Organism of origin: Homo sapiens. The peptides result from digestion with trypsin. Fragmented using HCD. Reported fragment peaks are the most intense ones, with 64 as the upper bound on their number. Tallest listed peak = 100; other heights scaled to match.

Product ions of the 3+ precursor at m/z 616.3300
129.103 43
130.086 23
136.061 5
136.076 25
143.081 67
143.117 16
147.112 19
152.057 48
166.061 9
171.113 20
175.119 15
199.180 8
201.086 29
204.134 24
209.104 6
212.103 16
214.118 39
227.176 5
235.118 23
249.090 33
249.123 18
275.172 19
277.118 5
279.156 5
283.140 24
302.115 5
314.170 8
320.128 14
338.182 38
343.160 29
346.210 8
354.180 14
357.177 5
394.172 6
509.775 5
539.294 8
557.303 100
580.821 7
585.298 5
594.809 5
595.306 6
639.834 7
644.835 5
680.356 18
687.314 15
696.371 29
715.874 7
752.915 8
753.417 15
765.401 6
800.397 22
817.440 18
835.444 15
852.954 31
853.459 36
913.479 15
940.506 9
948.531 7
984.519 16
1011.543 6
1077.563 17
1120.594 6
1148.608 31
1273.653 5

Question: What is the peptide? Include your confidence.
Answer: [Carbamyl]-VAELLLERDAHPNAAGK, confident

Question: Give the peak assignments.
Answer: y6 = 557.303 | b1 = 143.081 | y1-H2O = 129.103 | b2 = 214.118 | y16++ isotope = 853.459 | y16++ = 852.954 | b3 = 343.160 | y13++ = 696.371 | internal-PNA = 283.140 | y2 = 204.134 | y1-NH3 = 130.086 | y3 = 275.172 | y1 = 147.112 | y15++ = 817.440 | y14++ isotope = 753.417 | internal-PNAA = 354.180 | y14++ = 752.915 | y4 = 346.210 | internal-AEL = 314.170 | y12++ = 639.834 | y8 = 765.401 | y6++ = 279.156 | b11-NH3 = 1273.653

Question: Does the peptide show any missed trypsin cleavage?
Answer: Count: 1. Location: after R8.